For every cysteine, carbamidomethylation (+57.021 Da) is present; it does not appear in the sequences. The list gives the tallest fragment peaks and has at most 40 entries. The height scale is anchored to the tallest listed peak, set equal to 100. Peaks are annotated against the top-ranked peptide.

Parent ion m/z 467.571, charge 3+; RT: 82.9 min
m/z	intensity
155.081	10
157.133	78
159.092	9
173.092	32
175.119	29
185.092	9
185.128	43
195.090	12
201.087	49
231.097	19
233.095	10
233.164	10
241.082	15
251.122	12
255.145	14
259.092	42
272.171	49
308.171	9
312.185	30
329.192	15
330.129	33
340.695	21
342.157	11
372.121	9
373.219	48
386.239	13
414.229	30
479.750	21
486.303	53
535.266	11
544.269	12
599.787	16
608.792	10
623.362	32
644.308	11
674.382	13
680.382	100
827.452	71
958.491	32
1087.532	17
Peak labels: 157.133: a_2, 173.092: internal AE-CO, 175.119: y_1, 185.128: b_2, 201.087: internal AE, 231.097: internal EE-CO, 241.082: internal EE-H2O, 255.145: y_2-NH3, 259.092: internal EE, 272.171: y_2, 308.171: internal GHL, 312.185: y_5^2, 330.129: internal AEE, 340.695: y_6^2, 342.157: internal FGH, 373.219: y_3, 414.229: y_7^2, 479.750: y_8^2, 486.303: y_4, 535.266: y_9-H2O^2, 544.269: y_9^2, 599.787: y_10-H2O^2, 608.792: y_10^2, 623.362: y_5, 644.308: y_11^2, 680.382: y_6, 827.452: y_7, 958.491: y_8, 1087.532: y_9
Top candidate: LAEEMFGHLTPR, confident
Mods: none; Chemical formula: C62H97N17O18S; Monoisotopic mass: 1399.6918 Da; Bonds covered: 11 of 11; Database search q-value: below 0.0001; Source protein: Peptidase, M16 family (SPO3070, Q5LNY3); Species: Ruegeria pomeroyi; Observed mass: 1399.691 Da; Stretches of unproven order: none

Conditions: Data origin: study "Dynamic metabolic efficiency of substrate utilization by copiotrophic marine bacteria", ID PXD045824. Species in the dataset: Alteromonas macleodii and Ruegeria pomeroyi DSS-3. Sample conditions: strain: DSS-3; material: cells; medium: acetate. Proteins were cut into peptides with trypsin. MS instrument: Orbitrap Fusion.